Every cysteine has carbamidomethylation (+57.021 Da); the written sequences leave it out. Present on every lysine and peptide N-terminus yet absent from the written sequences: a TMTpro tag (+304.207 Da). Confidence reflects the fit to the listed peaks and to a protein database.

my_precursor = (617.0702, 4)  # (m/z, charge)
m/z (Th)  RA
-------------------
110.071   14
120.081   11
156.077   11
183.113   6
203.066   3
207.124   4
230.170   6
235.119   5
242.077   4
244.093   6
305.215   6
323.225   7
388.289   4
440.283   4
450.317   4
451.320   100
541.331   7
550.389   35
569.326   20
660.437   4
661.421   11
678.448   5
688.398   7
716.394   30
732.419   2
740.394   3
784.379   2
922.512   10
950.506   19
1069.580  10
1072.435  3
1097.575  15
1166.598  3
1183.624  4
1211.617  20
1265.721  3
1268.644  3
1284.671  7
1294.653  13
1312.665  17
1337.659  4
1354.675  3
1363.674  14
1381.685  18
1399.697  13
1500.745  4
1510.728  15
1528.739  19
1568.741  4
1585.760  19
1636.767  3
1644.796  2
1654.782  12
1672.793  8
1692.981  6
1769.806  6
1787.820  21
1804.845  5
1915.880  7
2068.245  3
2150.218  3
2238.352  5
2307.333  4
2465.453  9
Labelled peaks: 451.320 is y1 | 550.389 is y2 | 678.448 is y3 | 569.326 is b2 | 716.394 is b3 | 950.506 is b5 | 1097.575 is b6 | 1211.617 is b7 | 1312.665 is b8 | 1399.697 is b9 | 1528.739 is b10 | 1585.760 is b11 | 1672.793 is b12 | 1787.820 is b13 | 1915.880 is b14 | 660.437 is y3-18 | 661.421 is y3-17 | 1294.653 is b8-18 | 1381.685 is b9-18 | 1510.728 is b10-18 | 1568.741 is b11-17 | 784.379 is b11-18^2+ | 1654.782 is b12-18 | 1769.806 is b13-18 | 541.331 is a2 | 688.398 is a3 | 922.512 is a5 | 1069.580 is a6 | 1183.624 is a7 | 1284.671 is a8 | 1500.745 is a10 | 1644.796 is a12 | 203.066 is SD internal | 207.124 is PH-28 internal | 235.119 is PH internal | 244.093 is DQ internal | 110.071 is immonium H | 120.081 is immonium F | 305.215 is tag ion
Suggested sequence: TYFPHFNTSEGSDQVK
How sure: confident, 99%
Chemical formula: C99[13C]14H167N23[15N]4O34; Monoisotopic mass: 2464.2520 Da; Error: -0.1 ppm; Explained intensity: 82%; Precursor neutral mass: 2464.252 Da

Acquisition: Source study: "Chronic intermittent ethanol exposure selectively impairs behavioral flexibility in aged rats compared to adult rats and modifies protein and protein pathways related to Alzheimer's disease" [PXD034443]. Source species: Rattus norvegicus. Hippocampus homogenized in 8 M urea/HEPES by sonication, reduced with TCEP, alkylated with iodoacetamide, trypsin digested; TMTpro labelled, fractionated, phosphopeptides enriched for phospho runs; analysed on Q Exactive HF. The sample: material: hippocampus; time: young adult (8 weeks old at start); tmt mix: ethanol gavage and water gavage rats; fraction: 8. The protease used was trypsin. MS/MS acquired on Q Exactive HF.